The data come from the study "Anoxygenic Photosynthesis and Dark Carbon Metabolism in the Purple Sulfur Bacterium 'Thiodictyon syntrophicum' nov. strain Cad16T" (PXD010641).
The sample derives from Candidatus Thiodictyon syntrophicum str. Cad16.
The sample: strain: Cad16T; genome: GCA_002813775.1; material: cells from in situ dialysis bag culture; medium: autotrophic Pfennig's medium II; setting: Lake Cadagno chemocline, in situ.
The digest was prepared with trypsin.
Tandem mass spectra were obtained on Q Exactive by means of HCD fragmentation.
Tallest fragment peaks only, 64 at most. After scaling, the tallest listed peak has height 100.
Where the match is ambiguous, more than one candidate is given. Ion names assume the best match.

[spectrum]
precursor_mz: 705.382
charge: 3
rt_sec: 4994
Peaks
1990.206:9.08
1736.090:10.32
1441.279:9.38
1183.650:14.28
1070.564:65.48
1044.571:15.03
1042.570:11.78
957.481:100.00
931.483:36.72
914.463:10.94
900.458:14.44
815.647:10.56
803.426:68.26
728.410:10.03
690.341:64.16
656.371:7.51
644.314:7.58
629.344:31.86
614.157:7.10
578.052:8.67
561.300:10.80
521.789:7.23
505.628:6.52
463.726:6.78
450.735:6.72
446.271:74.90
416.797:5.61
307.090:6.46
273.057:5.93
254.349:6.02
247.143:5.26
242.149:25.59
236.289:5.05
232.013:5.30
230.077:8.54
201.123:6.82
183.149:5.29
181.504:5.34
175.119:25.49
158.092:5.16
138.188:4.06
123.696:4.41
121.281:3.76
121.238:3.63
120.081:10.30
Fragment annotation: [(175.119, "y1 +R"), (446.271, "y4 +GTI"), (561.300, "y5 +D"), (690.341, "y6 +E"), (803.426, "y7 +I"), (931.483, "y8 +Q"), (1044.571, "y9 +L"), (629.344, "b5"), (728.410, "b6 +V"), (900.458, "b8 +GD"), (450.735, "b8++"), (957.481, "b9 +G"), (1070.564, "b10 +L"), (1183.650, "b11 +L"), (158.092, "y1-NH3"), (914.463, "y8-NH3"), (1042.570, "a10"), (230.077, "int(GDG)"), (242.149, "int(LQ)")]
Proposed peptide: RLEVMVGDGLLQIEDGTIR
ID confidence: near certain
Monoisotopic mass: 2113.1201 Da
Bond coverage: 11 of 18
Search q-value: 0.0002
Neutral mass: 2113.124 Da
Stretches of unproven order: R1-M5, G7-D8, G16-I18